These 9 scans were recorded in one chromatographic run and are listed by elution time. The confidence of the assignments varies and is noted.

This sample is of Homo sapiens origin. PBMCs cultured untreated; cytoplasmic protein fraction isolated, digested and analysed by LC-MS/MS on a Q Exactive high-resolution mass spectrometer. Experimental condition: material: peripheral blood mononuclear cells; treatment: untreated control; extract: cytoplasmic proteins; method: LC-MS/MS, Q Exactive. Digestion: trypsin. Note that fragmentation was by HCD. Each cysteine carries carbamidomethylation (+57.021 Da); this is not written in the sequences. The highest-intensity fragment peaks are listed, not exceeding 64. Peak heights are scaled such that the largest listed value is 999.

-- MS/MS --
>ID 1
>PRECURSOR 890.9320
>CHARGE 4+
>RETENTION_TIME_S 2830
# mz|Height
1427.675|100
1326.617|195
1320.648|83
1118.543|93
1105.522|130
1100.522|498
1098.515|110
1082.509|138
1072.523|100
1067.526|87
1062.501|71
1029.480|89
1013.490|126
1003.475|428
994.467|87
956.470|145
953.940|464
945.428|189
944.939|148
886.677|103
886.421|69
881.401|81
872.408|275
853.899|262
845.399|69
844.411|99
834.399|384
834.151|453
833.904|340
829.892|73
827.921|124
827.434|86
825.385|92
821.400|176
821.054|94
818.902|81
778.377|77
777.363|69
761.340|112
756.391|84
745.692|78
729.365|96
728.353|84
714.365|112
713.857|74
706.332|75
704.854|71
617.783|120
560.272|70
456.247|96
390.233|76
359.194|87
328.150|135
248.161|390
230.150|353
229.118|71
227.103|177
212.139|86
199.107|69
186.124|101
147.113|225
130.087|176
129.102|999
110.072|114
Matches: {"LDIREEAEGSPETKVEAGKASEDRGEAGGSQETK": "almost certain"}
Fragment annotation: 129.10 y1-H2O | 130.09 y1-NH3 | 147.11 y1 | 186.12 GK internal | 199.11 PE-CO internal | 227.10 PE internal | 229.12 b2 | 230.15 y2-H2O | 248.16 y2 | 328.15 PET internal | 359.19 y3-H2O | 456.25 PETK internal | 560.27 y11(2+) | 617.78 y12(2+) | 706.33 y7 | 745.69 y22(3+) | 756.39 b6 | 761.34 y15(2+) | 777.36 y8 | 778.38 b14(2+) | 818.90 b15-H2O(2+) | 821.05 y24(3+) | 825.39 y16(2+) | 827.43 b7 | 827.92 b15(2+) | 833.90 y32(4+) | 834.15 y32(4+) iso1 | 834.40 y32(4+) iso2 | 845.40 y17-NH3(2+) | 853.90 y17(2+) | 886.42 prec-H2O(4+) | 886.68 prec-NH3(4+) | 944.94 y19-H2O(2+) | 945.43 y10-H2O | 953.94 y19(2+) | 956.47 b8 | 994.47 y20-H2O(2+) | 1003.48 y20(2+) | 1013.49 b9 | 1067.53 y21(2+) | 1072.52 a10 | 1082.51 b10-H2O | 1100.52 b10 | 1326.62 b12 | 1427.68 b13

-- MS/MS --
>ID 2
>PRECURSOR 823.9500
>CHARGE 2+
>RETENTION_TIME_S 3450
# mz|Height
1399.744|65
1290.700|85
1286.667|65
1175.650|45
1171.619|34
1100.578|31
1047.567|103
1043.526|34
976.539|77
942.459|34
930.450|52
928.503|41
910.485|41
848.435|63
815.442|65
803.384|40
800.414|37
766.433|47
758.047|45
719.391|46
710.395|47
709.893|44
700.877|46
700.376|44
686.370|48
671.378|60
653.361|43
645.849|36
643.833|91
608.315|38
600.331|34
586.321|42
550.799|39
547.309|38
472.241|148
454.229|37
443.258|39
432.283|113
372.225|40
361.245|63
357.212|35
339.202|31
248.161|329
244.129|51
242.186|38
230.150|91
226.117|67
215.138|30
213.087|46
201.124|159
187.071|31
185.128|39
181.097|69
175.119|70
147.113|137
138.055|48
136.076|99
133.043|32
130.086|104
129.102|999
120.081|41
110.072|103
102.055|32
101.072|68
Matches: {"DLKDKAKETADAITK": "almost certain"}
Fragment annotation: 102.06 imm E | 129.10 y1-H2O | 130.09 y1-NH3 | 147.11 y1 | 185.13 AI internal | 187.07 AD internal | 201.12 a2 | 215.14 IT internal | 230.15 y2-H2O | 242.19 LK internal | 244.13 KD internal | 248.16 y2 | 339.20 b3-H2O | 357.21 b3 | 361.25 y3 | 372.23 KDK internal | 432.28 y4 | 443.26 KDKA internal | 454.23 b4-H2O | 472.24 b4 | 547.31 y5 | 550.80 b10(2+) | 600.33 b5 | 608.32 b11(2+) | 643.83 b12(2+) | 645.85 y12(2+) | 653.36 b6-H2O | 671.38 b6 | 700.38 b13(2+) | 700.88 y13-H2O(2+) | 709.89 y13(2+) | 710.40 y13(2+) iso1 | 719.39 y7 | 766.43 y14(2+) | 815.44 prec-NH3(2+) | 848.44 y8 | 910.49 b8-H2O | 928.50 b8 | 976.54 y9 | 1047.57 y10 | 1100.58 b10 | 1175.65 y11 | 1286.67 b12 | 1290.70 y12 | 1399.74 b13

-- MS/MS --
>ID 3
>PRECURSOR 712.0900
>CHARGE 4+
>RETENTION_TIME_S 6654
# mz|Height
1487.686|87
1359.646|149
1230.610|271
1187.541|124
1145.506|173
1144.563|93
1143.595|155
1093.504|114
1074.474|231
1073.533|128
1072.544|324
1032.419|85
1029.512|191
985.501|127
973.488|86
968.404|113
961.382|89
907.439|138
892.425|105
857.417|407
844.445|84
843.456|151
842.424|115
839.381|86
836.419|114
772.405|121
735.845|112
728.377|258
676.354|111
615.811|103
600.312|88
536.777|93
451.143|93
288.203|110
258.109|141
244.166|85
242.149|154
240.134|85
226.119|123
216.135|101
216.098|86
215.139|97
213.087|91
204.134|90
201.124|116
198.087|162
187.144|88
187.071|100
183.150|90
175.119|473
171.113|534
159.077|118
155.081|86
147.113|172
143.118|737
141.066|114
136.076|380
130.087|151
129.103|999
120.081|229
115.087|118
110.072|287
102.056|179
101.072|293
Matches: {"VAADGESREESLIQ(deam)ESASKEQYYVR": "about even", "VAADGESREESLIQESASKEQYYVR as its M+1 isotope": "less likely"}
A deamidated peptide is hard to tell from a heavier isotope of the unmodified one.
Fragment annotation for the first candidate: 101.07 imm Q | 102.06 imm E | 136.08 imm Y | 143.12 a2 | 171.11 b2 | 175.12 y1 | 242.15 b3 | 258.11 AAD internal | 536.78 y8(2+) | 600.31 y4 | 615.81 y10(2+) | 728.38 y5 | 735.85 y12-H2O(2+) | 857.42 y6 | 892.43 y23(3+) | 985.50 y7 | 1072.54 y8 | 1143.60 y9 | 1230.61 y10 | 1359.65 y11

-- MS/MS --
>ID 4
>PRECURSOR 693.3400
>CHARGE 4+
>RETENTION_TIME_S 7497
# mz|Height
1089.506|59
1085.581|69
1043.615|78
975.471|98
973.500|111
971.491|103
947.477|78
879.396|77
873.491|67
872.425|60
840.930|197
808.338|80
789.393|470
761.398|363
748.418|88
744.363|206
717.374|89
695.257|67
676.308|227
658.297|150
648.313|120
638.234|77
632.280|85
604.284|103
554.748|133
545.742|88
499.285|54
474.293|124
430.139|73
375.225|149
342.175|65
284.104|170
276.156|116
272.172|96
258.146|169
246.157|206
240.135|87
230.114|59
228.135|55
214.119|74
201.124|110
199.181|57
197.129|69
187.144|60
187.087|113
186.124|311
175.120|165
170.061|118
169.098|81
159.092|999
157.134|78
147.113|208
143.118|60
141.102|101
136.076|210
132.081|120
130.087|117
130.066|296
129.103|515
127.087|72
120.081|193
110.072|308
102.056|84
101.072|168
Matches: {"MRGETTLWNPGCDHAGIATQVVVEK as its M+1 isotope": "more likely than not", "MRGETTLWN(deam)PGCDHAGIATQVVVEK": "less likely"}
A deamidated peptide is hard to tell from a heavier isotope of the unmodified one.
Fragment annotation for the first candidate: 101.07 imm Q | 102.06 imm E | 110.07 imm H | 129.10 y1-H2O | 130.07 y2-NH3(2+) | 130.09 y1-NH3 | 147.11 y1 | 159.09 imm W | 228.14 QV internal | 230.11 TQ internal | 258.15 y2-H2O | 276.16 y2 | 375.23 y3 | 430.14 PGCD internal | 474.29 y4 | 638.23 PGCDHA internal | 648.31 a6 | 658.30 b6-H2O | 676.31 b6 | 761.40 a7 | 789.39 b7 | 840.93 y16(2+) | 947.48 a8 | 975.47 b8 | 1043.62 y10 | 1089.51 b9

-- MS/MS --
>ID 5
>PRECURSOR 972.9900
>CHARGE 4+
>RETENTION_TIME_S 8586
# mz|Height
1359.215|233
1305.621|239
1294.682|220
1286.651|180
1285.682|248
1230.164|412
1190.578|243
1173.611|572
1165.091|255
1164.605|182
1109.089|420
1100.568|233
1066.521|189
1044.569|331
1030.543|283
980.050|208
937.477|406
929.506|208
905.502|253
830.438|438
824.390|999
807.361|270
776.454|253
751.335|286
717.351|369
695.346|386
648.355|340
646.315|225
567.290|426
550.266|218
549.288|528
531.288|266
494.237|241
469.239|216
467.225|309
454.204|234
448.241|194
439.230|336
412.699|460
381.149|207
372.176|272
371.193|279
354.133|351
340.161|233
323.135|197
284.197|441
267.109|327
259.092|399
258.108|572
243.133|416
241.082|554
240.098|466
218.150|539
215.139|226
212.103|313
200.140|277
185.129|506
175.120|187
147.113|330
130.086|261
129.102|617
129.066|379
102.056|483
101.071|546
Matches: {"(carb)-M(ox)QQNIQELEEQLEEEESARQKLQLEKVTTEAK": "highly likely"}
Fragment annotation: 101.07 imm Q | 102.06 imm E | 129.10 y1-H2O | 130.09 y1-NH3 | 147.11 y1 | 200.14 y2-H2O | 218.15 y2 | 371.19 IQE internal | 372.18 ELE internal | 448.24 y4 | 549.29 y5 | 648.36 y6 | 776.45 y7 | 905.50 y8 | 980.05 y17(2+) | 1044.57 y18(2+) | 1100.57 y19-NH3(2+) | 1109.09 y19(2+) | 1164.61 y20-H2O(2+) | 1165.09 y20-NH3(2+) | 1173.61 y20(2+) | 1230.16 y21(2+) | 1285.68 y22-NH3(2+)

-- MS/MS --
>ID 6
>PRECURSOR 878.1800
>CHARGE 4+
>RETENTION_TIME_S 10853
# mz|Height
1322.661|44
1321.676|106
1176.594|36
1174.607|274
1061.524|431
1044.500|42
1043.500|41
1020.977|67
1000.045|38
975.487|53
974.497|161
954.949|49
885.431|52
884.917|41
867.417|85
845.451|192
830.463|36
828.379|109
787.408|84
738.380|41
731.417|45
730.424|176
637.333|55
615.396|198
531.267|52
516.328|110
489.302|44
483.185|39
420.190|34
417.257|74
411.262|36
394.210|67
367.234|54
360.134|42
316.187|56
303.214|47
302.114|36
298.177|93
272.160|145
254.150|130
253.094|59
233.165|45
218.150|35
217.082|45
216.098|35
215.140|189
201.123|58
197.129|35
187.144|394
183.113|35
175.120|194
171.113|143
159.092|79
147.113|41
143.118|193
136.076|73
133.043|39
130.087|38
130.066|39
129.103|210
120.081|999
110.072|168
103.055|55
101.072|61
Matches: {"AVTIHDTEKCQAWDLGTNFFLSEDDVVNKR as its M+1 isotope": "highly likely"}
Fragment annotation: 101.07 imm Q | 110.07 imm H | 120.08 imm F | 133.04 imm C(cam) | 143.12 a2 | 159.09 imm W | 171.11 b2 | 175.12 y1 | 183.11 VT-H2O internal | 187.14 TI-CO internal | 197.13 TI-H2O internal | 201.12 VT internal | 215.14 TI internal | 216.10 TN internal | 217.08 DT internal | 253.09 HD internal | 254.15 b3-H2O | 272.16 b3 | 302.11 WD internal | 303.21 y2 | 360.13 CQA internal | 367.23 b4-H2O | 417.26 y3 | 420.19 GTNF internal | 483.19 HDTE internal | 516.33 y4 | 531.27 y9(2+) | 615.40 y5 | 637.33 b6 | 730.42 y6 | 738.38 b7 | 828.38 b14(2+) | 845.45 y7 | 867.42 b8 | 884.92 b15(2+) | 954.95 b17-H2O(2+) | 974.50 y8 | 1020.98 b18(2+) | 1043.50 y9-H2O | 1044.50 y9-NH3 | 1061.52 y9 | 1174.61 y10 | 1321.68 y11

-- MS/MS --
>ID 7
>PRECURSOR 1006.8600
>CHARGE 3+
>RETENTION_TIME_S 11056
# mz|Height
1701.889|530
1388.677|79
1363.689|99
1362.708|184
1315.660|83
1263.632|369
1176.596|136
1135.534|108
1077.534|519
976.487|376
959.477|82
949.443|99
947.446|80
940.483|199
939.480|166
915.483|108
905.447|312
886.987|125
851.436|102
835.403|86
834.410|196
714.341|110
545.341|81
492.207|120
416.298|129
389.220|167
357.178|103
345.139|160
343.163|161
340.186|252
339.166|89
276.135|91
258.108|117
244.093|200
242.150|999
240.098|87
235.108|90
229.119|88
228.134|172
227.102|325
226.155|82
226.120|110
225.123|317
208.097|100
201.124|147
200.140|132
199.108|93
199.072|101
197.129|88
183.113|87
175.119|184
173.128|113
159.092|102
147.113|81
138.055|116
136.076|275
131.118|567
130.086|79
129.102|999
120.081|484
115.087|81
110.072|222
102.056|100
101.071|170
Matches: {"LQFSEQVENIKPEIVSVTAACEELRK as its M+1 isotope": "highly likely"}
Fragment annotation: 101.07 imm Q | 102.06 imm E | 120.08 imm F | 129.10 y1-H2O | 130.09 y1-NH3 | 147.11 y1 | 173.13 VT-CO internal | 183.11 VT-H2O internal | 199.11 PE-CO internal | 200.14 y3-NH3(2+) | 201.12 VT internal | 225.12 b2-NH3 | 226.16 KP internal | 227.10 PE internal | 228.13 QV internal | 229.12 VE internal | 235.11 FS internal | 240.10 EQ-H2O internal | 242.15 b2 | 244.09 EN internal | 258.11 EQ internal | 276.14 QF internal | 339.17 EQV-H2O internal | 340.19 PEI internal | 343.16 VEN internal | 345.14 SEQ internal | 357.18 EQV internal | 389.22 b3 | 416.30 y3 | 492.21 QFSE internal | 545.34 y4 | 834.41 y6 | 851.44 y15(2+) | 905.45 y7 | 915.48 y16(2+) | 959.48 y8-NH3 | 976.49 y8 | 1077.53 y9 | 1176.60 y10 | 1263.63 y11 | 1362.71 y12 | 1701.89 y15

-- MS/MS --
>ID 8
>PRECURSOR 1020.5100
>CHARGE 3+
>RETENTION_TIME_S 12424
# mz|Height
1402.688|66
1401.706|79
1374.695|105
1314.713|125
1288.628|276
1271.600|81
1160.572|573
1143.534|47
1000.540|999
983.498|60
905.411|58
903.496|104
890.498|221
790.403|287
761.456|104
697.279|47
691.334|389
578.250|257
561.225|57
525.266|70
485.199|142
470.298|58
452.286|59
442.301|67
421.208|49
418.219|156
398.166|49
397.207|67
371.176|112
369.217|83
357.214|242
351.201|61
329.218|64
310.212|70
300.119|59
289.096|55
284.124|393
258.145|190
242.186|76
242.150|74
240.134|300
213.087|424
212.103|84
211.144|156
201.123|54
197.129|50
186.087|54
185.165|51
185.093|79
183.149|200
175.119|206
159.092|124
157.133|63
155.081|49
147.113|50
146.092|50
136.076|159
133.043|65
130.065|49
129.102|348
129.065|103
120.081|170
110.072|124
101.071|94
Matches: {"GSIVLKYEPDSANPDALQCPIVLCGWR as its M+1 isotope": "highly likely"}
Fragment annotation: 101.07 imm Q | 133.04 imm C(cam) | 136.08 imm Y | 159.09 imm W | 175.12 y1 | 183.15 PI-CO internal | 185.09 PD-CO internal | 186.09 AN internal | 201.12 SI internal | 211.14 PI internal | 212.10 NP internal | 213.09 PD internal | 240.13 b3-H2O | 242.15 LQ internal | 242.19 LK internal | 258.15 b3 | 284.12 PDA internal | 289.10 QC internal | 300.12 PDS internal | 310.21 PIV internal | 329.22 a4 | 357.21 b4 | 371.18 CPI internal | 397.21 PDAL internal | 398.17 ANPD internal | 418.22 y3 | 421.21 KYE internal | 442.30 a5 | 452.29 b5-H2O | 470.30 b5 | 485.20 PDSAN internal | 525.27 PDALQ internal | 561.23 y4-NH3 | 578.25 y4 | 691.33 y5 | 761.46 b7 | 790.40 y6 | 890.50 b8 | 903.50 y7 | 1000.54 y8 | 1143.53 y9-NH3 | 1160.57 y9 | 1271.60 y10-NH3 | 1288.63 y10 | 1374.70 b13 | 1401.71 y11

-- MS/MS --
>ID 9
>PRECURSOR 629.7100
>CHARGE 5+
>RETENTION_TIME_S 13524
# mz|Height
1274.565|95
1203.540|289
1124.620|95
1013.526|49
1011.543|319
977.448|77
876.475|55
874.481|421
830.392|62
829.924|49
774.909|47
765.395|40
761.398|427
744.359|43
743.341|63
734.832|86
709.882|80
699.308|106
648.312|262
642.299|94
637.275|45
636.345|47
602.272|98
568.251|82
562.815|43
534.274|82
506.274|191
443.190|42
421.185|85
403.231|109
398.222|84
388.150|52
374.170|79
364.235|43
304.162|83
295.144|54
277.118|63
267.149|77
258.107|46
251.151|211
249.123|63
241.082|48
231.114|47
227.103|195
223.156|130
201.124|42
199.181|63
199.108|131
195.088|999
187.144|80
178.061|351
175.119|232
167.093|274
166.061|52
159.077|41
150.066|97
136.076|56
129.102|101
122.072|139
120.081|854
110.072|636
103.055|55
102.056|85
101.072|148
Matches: {"GHPEFSTNRQQDAQEFFLHLINMVER as its M+1 isotope": "highly likely"}
Fragment annotation: 101.07 imm Q | 102.06 imm E | 110.07 imm H | 120.08 imm F | 167.09 a2 | 175.12 y1 | 195.09 b2 | 199.11 PE-CO internal | 223.16 LH-CO internal | 227.10 PE internal | 231.11 MV internal | 249.12 EF-CO internal | 251.15 LH internal | 258.11 QE internal | 267.15 FF-CO internal | 277.12 EF internal | 295.14 FF internal | 304.16 y2 | 364.24 LHL internal | 374.17 PEF internal | 398.22 FLH internal | 403.23 y3 | 421.19 b4 | 443.19 QQDA internal | 506.27 y8(2+) | 534.27 y4 | 562.82 y9(2+) | 568.25 b5 | 636.35 y10(2+) | 637.28 b6-H2O | 648.31 y5 | 699.31 b12(2+) | 709.88 y11(2+) | 734.83 b13(2+) | 744.36 y6-NH3 | 761.40 y6 | 765.40 y12-H2O(2+) | 829.92 y13-NH3(2+) | 874.48 y7 | 1011.54 y8 | 1124.62 y9